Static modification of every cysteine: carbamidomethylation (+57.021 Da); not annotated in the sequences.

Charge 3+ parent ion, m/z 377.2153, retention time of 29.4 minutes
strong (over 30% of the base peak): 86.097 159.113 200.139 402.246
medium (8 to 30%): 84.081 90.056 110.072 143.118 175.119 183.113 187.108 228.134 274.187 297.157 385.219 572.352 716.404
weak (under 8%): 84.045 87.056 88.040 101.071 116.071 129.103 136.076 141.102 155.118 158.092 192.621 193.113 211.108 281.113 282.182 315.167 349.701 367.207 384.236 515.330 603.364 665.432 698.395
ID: NLSVGSGLQVR, 0.99
Mods: none | Share of listed intensity explained: 77% | Measured neutral mass: 1128.624 Da
Assignments:
| m/z | ion |
|---|---|
| 175.119 | y1 +R |
| 274.187 | y2 +V |
| 402.246 | y3 +Q |
| 515.330 | y4 +L |
| 572.352 | y5 +G |
| 716.404 | y7 +GS |
| 228.134 | b2 +NL |
| 315.167 | b3 +S |
| 158.092 | y1-NH3 |
| 384.236 | y3-H2O |
| 385.219 | y3-NH3 |
| 193.113 | y3-NH3 2+ |
| 698.395 | y7-H2O |
| 349.701 | y7-H2O 2+ |
| 211.108 | b2-NH3 |
| 297.157 | b3-H2O |
| 87.056 | a1 |
| 200.139 | a2 |
| 159.113 | SV-CO internal |
| 187.108 | SV internal |
| 84.045 | immonium Q-NH3 |
| 86.097 | immonium L/I |
| 101.071 | immonium Q |

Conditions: The sample originates from Myxococcus xanthus DK 1622. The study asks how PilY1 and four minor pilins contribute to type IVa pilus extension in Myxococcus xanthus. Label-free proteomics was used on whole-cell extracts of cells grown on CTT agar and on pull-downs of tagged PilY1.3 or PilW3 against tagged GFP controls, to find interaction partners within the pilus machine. Sample conditions: strain: DK1622 derivative. The peptides come from proteins digested with trypsin. Data were collected on Q Exactive.